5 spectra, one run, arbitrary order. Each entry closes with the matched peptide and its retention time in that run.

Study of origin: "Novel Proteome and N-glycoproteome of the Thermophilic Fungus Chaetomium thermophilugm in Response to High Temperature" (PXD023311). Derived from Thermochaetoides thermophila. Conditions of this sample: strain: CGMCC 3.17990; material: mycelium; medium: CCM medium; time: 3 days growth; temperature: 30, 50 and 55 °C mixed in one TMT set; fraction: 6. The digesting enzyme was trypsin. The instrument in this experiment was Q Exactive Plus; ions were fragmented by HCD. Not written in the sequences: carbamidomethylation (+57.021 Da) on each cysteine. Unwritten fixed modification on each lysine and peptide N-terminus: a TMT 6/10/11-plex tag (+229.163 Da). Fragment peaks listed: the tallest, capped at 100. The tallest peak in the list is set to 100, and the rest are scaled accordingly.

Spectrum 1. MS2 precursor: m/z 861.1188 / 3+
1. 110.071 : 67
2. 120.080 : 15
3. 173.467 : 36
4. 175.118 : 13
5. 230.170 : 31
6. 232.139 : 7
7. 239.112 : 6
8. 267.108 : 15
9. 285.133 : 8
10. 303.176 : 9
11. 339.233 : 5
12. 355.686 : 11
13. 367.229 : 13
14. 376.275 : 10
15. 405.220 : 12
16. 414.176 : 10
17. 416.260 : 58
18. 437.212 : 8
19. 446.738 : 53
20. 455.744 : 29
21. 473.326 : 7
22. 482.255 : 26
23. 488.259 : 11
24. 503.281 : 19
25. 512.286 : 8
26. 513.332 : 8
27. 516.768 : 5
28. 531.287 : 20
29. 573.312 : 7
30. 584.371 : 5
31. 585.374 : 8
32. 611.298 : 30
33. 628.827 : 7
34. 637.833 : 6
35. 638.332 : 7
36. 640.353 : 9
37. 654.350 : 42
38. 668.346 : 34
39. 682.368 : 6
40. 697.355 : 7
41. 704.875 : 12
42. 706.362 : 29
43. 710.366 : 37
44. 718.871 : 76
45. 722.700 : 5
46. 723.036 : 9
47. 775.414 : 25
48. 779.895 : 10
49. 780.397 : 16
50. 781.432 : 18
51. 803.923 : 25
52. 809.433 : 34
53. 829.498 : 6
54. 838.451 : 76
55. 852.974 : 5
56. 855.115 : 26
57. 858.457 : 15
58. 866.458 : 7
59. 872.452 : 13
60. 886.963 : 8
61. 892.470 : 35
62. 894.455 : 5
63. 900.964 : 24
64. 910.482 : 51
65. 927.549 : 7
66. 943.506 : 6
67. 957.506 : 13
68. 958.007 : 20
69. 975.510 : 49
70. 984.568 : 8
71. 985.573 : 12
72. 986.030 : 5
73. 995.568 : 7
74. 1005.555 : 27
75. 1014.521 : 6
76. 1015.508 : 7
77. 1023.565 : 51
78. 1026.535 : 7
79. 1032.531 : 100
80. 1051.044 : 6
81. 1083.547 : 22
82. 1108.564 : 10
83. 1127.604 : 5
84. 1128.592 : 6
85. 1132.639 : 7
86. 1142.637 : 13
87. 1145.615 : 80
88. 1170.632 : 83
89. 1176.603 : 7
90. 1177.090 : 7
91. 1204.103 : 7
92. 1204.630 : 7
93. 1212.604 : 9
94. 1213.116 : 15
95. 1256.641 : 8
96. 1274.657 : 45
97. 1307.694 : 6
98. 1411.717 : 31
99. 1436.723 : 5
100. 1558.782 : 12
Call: HDEVVTLFHELGHGIHDLAGR
Chance of being right: 0.99
Fragment ions: 1032.531 -> y_10, 1170.632 -> b_8, 1145.615 -> y_11, 718.871 -> b_10(2+), 838.451 -> y_8, 110.071 -> Imm-H, 416.260 -> y_4, 446.738 -> b_6-18(2+), 1023.565 -> b_7, 910.482 -> b_6, 975.510 -> y_9, 1274.657 -> y_12, 654.350 -> b_9(2+), 710.366 -> b_4, 892.470 -> b_6-18, 809.433 -> b_5, 668.346 -> y_6, 1411.717 -> y_13, 230.170 -> whole tag, 611.298 -> b_3, 455.744 -> b_6(2+), 706.362 -> y_13(2+), 1005.555 -> b_7-18, 855.115 -> precursor-18(3+), 482.255 -> b_2, 775.414 -> b_11(2+), 803.923 -> b_12(2+), 900.964 -> b_14(2+), 1083.547 -> b_17(2+), 531.287 -> y_5, 958.007 -> b_15(2+)+i, 503.281 -> b_7-18(2+), 781.432 -> y_7, 780.397 -> y_14(2+)+i, 120.080 -> Imm-F, 267.108 -> internal HE, 367.229 -> b_1, 872.452 -> b_13(2+), 1142.637 -> a_8, 957.506 -> b_15(2+), 175.118 -> y_1, 1558.782 -> y_14, 405.220 -> b_5(2+), 355.686 -> b_4(2+), 488.259 -> y_9(2+), 779.895 -> y_14(2+), 414.176 -> internal FHE, 303.176 -> y_3, 512.286 -> b_7(2+), 886.963 -> y_16(2+), 1256.641 -> y_12-18, 285.133 -> internal FH, 437.212 -> internal HELG, 1015.508 -> y_10-17, 638.332 -> y_12(2+)+i, 628.827 -> y_12-18(2+), 995.568 -> a_7, 697.355 -> y_13-18(2+), 573.312 -> y_11(2+), 232.139 -> y_2, 637.833 -> y_12(2+), 1014.521 -> y_10-18, 1307.694 -> b_9, 1128.592 -> y_11-17, 239.112 -> internal HE-28, 682.368 -> a_4, 339.233 -> a_1, 1127.604 -> y_11-18, 516.768 -> y_10(2+), 986.030 -> y_18(2+), 1436.723 -> b_10
Recorded at 28.5 min

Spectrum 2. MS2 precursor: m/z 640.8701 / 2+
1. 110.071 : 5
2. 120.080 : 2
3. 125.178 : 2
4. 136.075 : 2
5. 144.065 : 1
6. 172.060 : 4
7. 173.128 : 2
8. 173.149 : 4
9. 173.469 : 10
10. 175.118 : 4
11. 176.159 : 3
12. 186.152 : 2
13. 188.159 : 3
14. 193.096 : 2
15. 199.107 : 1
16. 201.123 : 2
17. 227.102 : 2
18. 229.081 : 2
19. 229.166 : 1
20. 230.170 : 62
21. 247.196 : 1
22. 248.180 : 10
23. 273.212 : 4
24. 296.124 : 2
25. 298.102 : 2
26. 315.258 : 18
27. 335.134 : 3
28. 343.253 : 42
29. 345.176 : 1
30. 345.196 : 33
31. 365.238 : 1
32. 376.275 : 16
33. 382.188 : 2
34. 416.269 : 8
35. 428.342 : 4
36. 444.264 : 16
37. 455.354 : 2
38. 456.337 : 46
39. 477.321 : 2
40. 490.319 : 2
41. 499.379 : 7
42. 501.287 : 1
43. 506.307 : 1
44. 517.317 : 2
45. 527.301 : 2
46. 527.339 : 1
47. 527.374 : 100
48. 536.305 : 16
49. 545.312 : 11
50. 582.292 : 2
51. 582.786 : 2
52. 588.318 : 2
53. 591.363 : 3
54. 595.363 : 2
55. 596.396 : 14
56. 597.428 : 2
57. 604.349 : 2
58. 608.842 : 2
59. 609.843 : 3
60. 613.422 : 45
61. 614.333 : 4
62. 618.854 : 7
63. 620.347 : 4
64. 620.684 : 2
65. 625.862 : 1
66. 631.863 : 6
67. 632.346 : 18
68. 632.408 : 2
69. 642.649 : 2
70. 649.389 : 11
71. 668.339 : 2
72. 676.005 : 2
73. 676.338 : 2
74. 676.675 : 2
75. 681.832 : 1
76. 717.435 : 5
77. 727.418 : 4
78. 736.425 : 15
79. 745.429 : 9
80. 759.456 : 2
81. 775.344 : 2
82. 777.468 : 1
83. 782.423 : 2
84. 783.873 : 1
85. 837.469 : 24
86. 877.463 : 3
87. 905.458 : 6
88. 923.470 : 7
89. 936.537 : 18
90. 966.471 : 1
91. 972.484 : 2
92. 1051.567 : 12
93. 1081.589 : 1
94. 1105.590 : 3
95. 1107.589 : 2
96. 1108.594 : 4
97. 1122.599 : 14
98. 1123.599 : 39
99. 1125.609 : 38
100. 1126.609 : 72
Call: DVTSLCK
Chance of being right: 0.90
Fragment ions: 230.170 -> whole tag, 345.196 -> b_1, 837.469 -> y_5, 632.346 -> b_4, 936.537 -> y_6, 536.305 -> y_2, 376.275 -> y_1, 444.264 -> b_2, 736.425 -> y_4, 649.389 -> y_3, 545.312 -> b_3, 745.429 -> b_5, 416.269 -> a_2, 631.863 -> precursor-18(2+), 905.458 -> b_6, 717.435 -> a_5, 614.333 -> b_4-18, 727.418 -> b_5-18, 877.463 -> a_6, 604.349 -> a_4, 517.317 -> a_3, 527.301 -> b_3-18
Recorded at 16.3 min

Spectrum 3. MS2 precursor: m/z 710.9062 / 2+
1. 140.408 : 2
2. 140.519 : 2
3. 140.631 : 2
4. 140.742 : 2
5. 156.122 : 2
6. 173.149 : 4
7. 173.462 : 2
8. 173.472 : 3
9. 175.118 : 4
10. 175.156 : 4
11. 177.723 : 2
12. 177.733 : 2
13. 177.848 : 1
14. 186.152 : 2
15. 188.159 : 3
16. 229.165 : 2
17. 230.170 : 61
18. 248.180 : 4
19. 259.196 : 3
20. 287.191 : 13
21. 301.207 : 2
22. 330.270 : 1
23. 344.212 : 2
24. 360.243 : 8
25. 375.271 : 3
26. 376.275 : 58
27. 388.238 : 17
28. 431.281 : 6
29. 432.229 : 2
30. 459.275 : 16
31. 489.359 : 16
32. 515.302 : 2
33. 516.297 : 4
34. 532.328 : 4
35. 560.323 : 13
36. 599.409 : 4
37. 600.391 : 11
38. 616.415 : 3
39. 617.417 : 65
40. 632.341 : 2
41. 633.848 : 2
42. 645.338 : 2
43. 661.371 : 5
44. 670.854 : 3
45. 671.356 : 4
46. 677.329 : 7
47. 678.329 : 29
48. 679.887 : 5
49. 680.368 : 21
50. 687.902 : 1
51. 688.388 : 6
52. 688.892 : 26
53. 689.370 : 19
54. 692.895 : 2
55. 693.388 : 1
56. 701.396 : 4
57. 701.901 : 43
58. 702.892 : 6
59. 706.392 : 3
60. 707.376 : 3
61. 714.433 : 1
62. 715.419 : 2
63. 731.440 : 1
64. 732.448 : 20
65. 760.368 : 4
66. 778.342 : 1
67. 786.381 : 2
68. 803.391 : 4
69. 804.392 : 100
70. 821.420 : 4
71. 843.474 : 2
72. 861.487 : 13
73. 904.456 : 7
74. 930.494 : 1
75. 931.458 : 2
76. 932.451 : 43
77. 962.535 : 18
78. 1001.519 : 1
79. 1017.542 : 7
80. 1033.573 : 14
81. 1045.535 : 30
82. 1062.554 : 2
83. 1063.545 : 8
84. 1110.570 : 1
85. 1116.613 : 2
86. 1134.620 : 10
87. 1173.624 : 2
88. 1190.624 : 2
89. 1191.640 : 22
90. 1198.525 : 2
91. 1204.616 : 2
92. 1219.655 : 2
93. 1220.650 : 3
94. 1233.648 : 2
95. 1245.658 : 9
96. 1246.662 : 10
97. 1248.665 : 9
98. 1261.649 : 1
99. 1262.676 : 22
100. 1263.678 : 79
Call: GTATEDQIK
Chance of being right: 0.99
Fragment ions: 804.392 -> b_6, 617.417 -> y_3, 230.170 -> whole tag, 376.275 -> y_1, 701.901 -> precursor-18(2+), 932.451 -> b_7, 1045.535 -> b_8, 732.448 -> y_4, 689.370 -> b_5, 962.535 -> y_6, 388.238 -> b_2, 459.275 -> b_3, 489.359 -> y_2, 1033.573 -> y_7, 287.191 -> b_1, 861.487 -> y_5, 560.323 -> b_4, 600.391 -> y_3-17, 1134.620 -> y_8, 360.243 -> a_2, 904.456 -> a_7, 1017.542 -> a_8, 431.281 -> a_3, 661.371 -> a_5, 671.356 -> b_5-18, 599.409 -> y_3-18, 532.328 -> a_4, 259.196 -> a_1, 786.381 -> b_6-18, 715.419 -> y_4-17, 1116.613 -> y_8-18, 843.474 -> y_5-18, 714.433 -> y_4-18
Recorded at 12.0 min

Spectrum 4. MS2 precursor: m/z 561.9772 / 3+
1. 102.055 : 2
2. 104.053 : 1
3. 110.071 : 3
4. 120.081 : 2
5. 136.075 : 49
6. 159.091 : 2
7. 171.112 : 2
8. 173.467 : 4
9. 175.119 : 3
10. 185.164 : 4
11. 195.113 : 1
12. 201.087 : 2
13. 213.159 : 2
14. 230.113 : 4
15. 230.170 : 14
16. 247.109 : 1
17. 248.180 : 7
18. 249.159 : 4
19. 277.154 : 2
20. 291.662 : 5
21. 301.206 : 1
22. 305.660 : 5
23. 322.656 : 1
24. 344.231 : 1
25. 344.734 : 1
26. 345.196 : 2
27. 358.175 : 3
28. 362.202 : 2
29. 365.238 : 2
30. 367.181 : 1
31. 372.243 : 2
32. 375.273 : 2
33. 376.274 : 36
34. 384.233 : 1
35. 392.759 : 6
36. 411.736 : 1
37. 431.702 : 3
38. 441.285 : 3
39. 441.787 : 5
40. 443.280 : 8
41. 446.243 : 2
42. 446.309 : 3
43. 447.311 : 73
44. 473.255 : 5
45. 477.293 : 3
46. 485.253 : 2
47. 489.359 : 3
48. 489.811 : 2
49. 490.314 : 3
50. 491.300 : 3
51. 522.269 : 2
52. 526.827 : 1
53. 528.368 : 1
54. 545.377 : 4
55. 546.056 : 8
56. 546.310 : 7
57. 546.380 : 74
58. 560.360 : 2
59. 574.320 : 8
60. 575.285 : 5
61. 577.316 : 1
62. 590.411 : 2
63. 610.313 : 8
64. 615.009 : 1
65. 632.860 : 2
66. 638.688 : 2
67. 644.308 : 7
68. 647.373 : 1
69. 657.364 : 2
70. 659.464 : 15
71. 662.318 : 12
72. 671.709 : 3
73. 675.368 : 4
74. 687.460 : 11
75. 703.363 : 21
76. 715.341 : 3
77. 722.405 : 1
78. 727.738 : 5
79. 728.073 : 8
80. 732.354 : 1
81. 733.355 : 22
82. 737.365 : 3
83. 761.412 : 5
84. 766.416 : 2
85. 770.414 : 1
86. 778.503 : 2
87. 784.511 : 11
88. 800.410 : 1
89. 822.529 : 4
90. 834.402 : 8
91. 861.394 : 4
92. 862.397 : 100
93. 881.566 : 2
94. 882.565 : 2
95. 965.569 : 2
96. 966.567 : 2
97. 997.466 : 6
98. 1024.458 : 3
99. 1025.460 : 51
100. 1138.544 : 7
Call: SEESAEYIVAK
Chance of being right: 0.99
Fragment ions: 862.397 -> b_6, 546.380 -> y_3, 447.311 -> y_2, 1025.460 -> b_7, 136.075 -> Imm-Y, 376.274 -> y_1, 733.355 -> b_5, 659.464 -> y_4, 230.170 -> whole tag, 662.318 -> b_4, 834.402 -> a_6, 644.308 -> b_4-18, 1138.544 -> b_8, 997.466 -> a_7, 575.285 -> b_3, 822.529 -> y_5, 185.164 -> internal IV-28, 249.159 -> internal YI-28, 715.341 -> b_5-18, 201.087 -> internal AE, 102.055 -> Imm-E, 446.243 -> b_2, 277.154 -> internal YI, 213.159 -> internal IV, 171.112 -> internal VA, 528.368 -> y_3-18
Probable second peptide in the scan: AAAMEPPPPTLK, 3+, precursor 561.00. Ions: 372.243 -> b_2, 443.280 -> b_3, 489.359 -> y_2, 574.320 -> b_4, 687.460 -> y_4, 703.363 -> b_5, 784.511 -> y_5, 800.410 -> b_6, 881.566 -> y_6
Recorded at 19.3 min

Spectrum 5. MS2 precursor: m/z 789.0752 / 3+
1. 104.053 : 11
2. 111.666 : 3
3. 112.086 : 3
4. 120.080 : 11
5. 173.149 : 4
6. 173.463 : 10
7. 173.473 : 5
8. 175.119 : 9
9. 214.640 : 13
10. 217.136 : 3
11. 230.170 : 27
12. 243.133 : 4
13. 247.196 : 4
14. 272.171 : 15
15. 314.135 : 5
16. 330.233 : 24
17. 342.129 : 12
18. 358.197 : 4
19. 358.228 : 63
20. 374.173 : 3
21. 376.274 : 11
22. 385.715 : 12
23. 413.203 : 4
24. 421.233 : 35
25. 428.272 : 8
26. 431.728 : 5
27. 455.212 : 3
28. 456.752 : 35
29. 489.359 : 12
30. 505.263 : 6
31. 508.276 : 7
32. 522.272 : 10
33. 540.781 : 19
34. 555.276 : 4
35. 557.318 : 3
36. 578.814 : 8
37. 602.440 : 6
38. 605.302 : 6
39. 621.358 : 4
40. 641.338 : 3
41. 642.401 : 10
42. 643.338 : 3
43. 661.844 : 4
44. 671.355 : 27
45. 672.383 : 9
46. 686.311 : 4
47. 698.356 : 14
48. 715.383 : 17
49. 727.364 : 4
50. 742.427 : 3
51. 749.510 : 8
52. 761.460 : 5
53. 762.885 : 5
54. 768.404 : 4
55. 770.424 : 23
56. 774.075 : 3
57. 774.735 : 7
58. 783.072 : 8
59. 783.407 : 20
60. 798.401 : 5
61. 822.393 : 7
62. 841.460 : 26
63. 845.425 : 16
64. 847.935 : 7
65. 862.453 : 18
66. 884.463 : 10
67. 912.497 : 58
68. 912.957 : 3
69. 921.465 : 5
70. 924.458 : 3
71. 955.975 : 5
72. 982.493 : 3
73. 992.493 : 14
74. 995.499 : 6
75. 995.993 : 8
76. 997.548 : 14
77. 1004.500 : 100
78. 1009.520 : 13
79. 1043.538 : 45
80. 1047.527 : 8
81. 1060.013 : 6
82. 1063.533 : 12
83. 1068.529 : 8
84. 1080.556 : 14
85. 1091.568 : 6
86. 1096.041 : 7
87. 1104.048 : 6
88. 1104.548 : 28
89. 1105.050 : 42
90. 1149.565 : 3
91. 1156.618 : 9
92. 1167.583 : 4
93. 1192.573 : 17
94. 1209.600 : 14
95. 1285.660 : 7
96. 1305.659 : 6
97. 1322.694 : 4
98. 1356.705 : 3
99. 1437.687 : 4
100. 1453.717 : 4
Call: QPSEVAAMIEAFFGTERPR
Chance of being right: 0.99
Fragment ions: 1004.500 -> y_18(2+), 358.228 -> b_1, 912.497 -> b_7, 1043.538 -> b_8, 671.355 -> b_4, 230.170 -> whole tag, 841.460 -> b_6, 330.233 -> a_1, 770.424 -> b_5, 783.407 -> precursor-17(3+), 540.781 -> y_9(2+), 862.453 -> y_7, 715.383 -> y_6, 1192.573 -> y_10-17, 845.425 -> y_7-17, 272.171 -> y_2, 698.356 -> y_6-17, 1080.556 -> y_9, 1209.600 -> y_10, 992.493 -> y_8-17, 214.640 -> y_3(2+), 1009.520 -> y_8, 1063.533 -> y_9-17, 120.080 -> Imm-F, 104.053 -> Imm-M, 1156.618 -> b_9, 175.119 -> y_1, 1047.527 -> b_17(2+), 783.072 -> precursor-18(3+), 995.993 -> y_18-17(2+), 428.272 -> y_3, 847.935 -> y_15(2+), 1285.660 -> b_10, 505.263 -> y_8(2+), 995.499 -> y_18-18(2+), 1305.659 -> y_11-17, 605.302 -> y_10(2+), 762.885 -> y_13(2+), 798.401 -> y_14(2+), 955.975 -> y_17(2+), 314.135 -> internal PSE, 431.728 -> y_7(2+), 1322.694 -> y_11, 413.203 -> internal PSEV, 661.844 -> y_11(2+), 555.276 -> internal PSEVAA, 243.133 -> internal IE, 358.197 -> y_6(2+), 1453.717 -> y_12, 727.364 -> y_12(2+), 112.086 -> Imm-R-17, 1356.705 -> b_11, 374.173 -> internal MIE, 641.338 -> y_5-17, 557.318 -> y_4, 742.427 -> a_5
Probable second peptide in the scan: SNGLAPDIPEDLYFLIK, 3+, precursor 788.45. Ions: 376.274 -> y_1, 489.359 -> y_2, 602.440 -> y_3, 672.383 -> b_5, 749.510 -> y_4, 884.463 -> b_7, 997.548 -> b_8
Recorded at 36.2 min